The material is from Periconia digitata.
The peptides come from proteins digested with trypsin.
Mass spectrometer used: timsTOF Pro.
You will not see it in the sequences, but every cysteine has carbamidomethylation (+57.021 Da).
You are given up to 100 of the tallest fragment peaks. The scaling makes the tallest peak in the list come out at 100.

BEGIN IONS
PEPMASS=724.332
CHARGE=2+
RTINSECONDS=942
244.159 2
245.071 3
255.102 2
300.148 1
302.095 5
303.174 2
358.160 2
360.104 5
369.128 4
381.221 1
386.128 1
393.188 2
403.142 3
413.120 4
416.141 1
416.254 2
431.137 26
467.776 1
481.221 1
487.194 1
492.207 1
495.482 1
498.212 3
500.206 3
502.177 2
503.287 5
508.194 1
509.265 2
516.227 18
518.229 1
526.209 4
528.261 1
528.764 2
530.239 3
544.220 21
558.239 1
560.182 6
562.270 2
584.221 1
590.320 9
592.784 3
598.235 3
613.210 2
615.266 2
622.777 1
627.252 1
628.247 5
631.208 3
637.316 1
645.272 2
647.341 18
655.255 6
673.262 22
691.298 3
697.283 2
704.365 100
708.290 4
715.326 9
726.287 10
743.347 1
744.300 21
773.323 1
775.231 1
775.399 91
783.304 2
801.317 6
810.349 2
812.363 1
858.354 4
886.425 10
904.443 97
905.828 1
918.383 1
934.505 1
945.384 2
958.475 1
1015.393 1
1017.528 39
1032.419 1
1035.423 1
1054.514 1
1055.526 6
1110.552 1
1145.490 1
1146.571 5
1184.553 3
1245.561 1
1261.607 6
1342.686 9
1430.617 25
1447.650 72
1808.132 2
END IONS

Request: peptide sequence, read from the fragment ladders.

Precursor m/z = 724.332, charge = 2+, neutral mass = 1446.649 Da.

Take water plus a proton (19.018) as the start and read the y series from the C-terminus:
y2 303.174: +284.156 = perhaps Q + R (order unknown)
y3 416.254: +113.080 = L/I
y4 503.287: +87.033 = S
y5 590.320: +87.033 = S
y6 647.341: +57.021 = G
y7 704.365: +57.024 = G
y8 775.399: +71.034 = A
y9 904.443: +129.044 = E
y10 1017.528: +113.085 = L/I
y11 1146.571: +129.043 = E
y12 1261.607: +115.036 = D
From the end of the y ladder to the whole peptide (MH+): 186.05 = perhaps A + D, or E + G (order unknown)

Take a proton (1.007) as the start and read the b series from the N-terminus:
b ion 302.095: +301.088 = perhaps D + W (order unknown)
b ion 431.137: +129.042 = E
b ion 544.220: +113.083 = L/I
b ion 673.262: +129.042 = E
b ion 744.300: +71.038 = A
b ion 801.317: +57.017 = G
b ion 858.354: +57.037 = G
b ion 945.384: +87.030 = S
b ion 1032.419: +87.035 = S
b ion 1145.490: +113.071 = L/I
From the last b ion to the whole peptide (MH+ - H2O): 284.16 = perhaps Q + R (order unknown)

These singly charged ions give only part of the sequence: <186.05>DELEAGGSSL<284.156>. Leu and Ile weigh the same, so both are written L.

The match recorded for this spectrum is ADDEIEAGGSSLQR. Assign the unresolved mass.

The gap of 186.05 is AD, calculated 186.064.
The gap of 284.156 is QR, calculated 284.160.
The peptide's calculated mass is 1446.659 Da.

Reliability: almost certain, 99%
Annotated peaks:
| m/z | ion |
|---|---|
| 302.095 | b(3) |
| 303.174 | y(2) |
| 358.160 | internal DEI |
| 403.142 | a(4) |
| 413.120 | b(4)-18 |
| 416.254 | y(3) |
| 431.137 | b(4) |
| 503.287 | y(4) |
| 509.265 | y(10)(2+) |
| 516.227 | a(5) |
| 526.209 | b(5)-18 |
| 544.220 | b(5) |
| 590.320 | y(5) |
| 622.777 | y(12)-17(2+) |
| 645.272 | a(6) |
| 647.341 | y(6) |
| 655.255 | b(6)-18 |
| 673.262 | b(6) |
| 704.365 | y(7) |
| 715.326 | precursor-18(2+) |
| 726.287 | b(7)-18 |
| 744.300 | b(7) |
| 773.323 | a(8) |
| 775.399 | y(8) |
| 783.304 | b(8)-18 |
| 801.317 | b(8) |
| 858.354 | b(9) |
| 886.425 | y(9)-18 |
| 904.443 | y(9) |
| 945.384 | b(10) |
| 1017.528 | y(10) |
| 1032.419 | b(11) |
| 1145.490 | b(12) |
| 1146.571 | y(11) |
| 1261.607 | y(12) |
| 1447.650 | precursor |